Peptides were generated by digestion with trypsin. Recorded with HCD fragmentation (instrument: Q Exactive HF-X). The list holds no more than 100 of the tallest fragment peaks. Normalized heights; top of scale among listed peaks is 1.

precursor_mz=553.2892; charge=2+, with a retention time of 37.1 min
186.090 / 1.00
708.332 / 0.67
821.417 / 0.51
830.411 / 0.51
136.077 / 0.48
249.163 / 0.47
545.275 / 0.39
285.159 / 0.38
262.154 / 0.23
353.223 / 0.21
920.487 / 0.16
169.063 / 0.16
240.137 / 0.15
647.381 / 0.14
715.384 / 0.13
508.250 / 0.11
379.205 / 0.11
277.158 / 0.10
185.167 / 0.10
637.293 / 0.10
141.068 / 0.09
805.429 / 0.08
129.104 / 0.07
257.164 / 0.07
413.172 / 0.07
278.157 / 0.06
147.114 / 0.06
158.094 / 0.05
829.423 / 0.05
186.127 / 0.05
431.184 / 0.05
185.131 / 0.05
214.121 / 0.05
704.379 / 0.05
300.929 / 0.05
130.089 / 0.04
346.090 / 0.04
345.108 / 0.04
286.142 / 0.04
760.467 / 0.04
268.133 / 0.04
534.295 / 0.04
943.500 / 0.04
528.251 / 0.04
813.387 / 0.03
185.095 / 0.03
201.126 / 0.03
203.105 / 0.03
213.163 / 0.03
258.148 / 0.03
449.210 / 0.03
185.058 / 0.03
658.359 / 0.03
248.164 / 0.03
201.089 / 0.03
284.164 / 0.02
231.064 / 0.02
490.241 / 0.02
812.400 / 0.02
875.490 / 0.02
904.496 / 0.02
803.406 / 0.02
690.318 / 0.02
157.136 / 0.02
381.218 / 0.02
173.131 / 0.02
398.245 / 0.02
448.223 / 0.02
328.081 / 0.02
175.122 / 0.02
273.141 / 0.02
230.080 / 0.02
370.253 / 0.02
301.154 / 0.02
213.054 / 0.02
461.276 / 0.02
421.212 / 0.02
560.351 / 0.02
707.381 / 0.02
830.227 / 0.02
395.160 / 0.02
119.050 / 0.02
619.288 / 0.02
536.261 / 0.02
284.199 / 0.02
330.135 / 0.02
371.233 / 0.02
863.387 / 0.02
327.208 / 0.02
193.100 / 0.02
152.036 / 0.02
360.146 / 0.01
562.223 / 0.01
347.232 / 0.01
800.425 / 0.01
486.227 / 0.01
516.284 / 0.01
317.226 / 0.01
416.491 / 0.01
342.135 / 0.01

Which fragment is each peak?
- 147.114: y1
- 278.157: y2
- 379.205: y3
- 508.250: y4
- 637.293: y5
- 708.332: y6
- 821.417: y7
- 920.487: y8
- 186.090: b2
- 285.159: b3
- 398.245: b4
- 129.104: y1-H2O
- 130.089: y1-NH3
- 490.241: y4-H2O
- 619.288: y5-H2O
- 690.318: y6-H2O
- 803.406: y7-H2O
- 169.063: b2-NH3
- 268.133: b3-NH3
- 381.218: b4-NH3
- 158.094: a2
- 257.164: a3
- 370.253: a4
- 157.136: IA-CO internal
- 185.131: IA internal
- 185.167: VI-CO internal
- 186.127: NV-CO internal
- 201.089: AE internal
- 213.163: VI internal
- 214.121: NV internal
- 284.199: VIA internal
- 327.208: NVI internal
- 330.135: AEE internal
- 342.135: EET-H2O internal
- 360.146: EET internal
- 431.184: AEET internal

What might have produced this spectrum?
ANVIAEETMK
ID confidence: 0.99
Likely interfering peptide: DNDISVNVTK/2 at m/z 552.79, with b2 230.080, y2 248.164, b3 345.108, y3 347.232, y4 461.276, y5 560.351, y6 647.381, y7 760.467, y8 875.490